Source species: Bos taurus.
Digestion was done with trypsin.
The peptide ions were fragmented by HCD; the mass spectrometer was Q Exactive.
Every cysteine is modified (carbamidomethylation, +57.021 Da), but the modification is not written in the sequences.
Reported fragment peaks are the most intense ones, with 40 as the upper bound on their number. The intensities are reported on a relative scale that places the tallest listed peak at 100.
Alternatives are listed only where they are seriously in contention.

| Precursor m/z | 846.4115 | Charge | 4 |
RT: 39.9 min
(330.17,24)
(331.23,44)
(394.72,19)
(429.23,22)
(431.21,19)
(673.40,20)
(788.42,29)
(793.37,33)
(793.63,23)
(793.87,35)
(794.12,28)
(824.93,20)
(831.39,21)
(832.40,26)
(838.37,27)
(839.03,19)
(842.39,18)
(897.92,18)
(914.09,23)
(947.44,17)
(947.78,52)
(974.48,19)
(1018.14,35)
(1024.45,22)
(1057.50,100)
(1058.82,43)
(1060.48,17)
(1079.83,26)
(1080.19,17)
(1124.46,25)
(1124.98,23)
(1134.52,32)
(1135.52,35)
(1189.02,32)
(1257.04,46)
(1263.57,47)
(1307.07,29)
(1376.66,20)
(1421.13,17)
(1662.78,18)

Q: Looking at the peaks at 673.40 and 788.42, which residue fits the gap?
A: Spacing 115.02 -> aspartate (D), residue mass 115.03.

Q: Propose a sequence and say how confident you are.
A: LVTDLTKVHKECCHGDLLECADDRADLAK
Assignment confidence: firm, 99%

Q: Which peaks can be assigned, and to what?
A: 1057.50 [y27 3+] | 947.78 [y24 3+] | 1263.57 [y11] | 1257.04 [y21 2+] | 331.23 [y3] | 1135.52 [y10 13C] | 793.87 [y14-H2O 2+] | 1018.14 [b26 3+] | 793.37 [y27 4+] | 1134.52 [y10] | 788.42 [y7] | 838.37 [y21 3+] | 1124.46 [y19 2+] | 330.17 [TDL internal] | 793.63 [y27 4+ 13C] | 914.09 [y23 3+] | 429.23 [b4] | 831.39 [y15 2+] | 673.40 [y6] | 1376.66 [y12] | 974.48 [y9] | 431.21 [TDLT internal] | 394.72 [y7 2+] | 947.44 [b16 2+]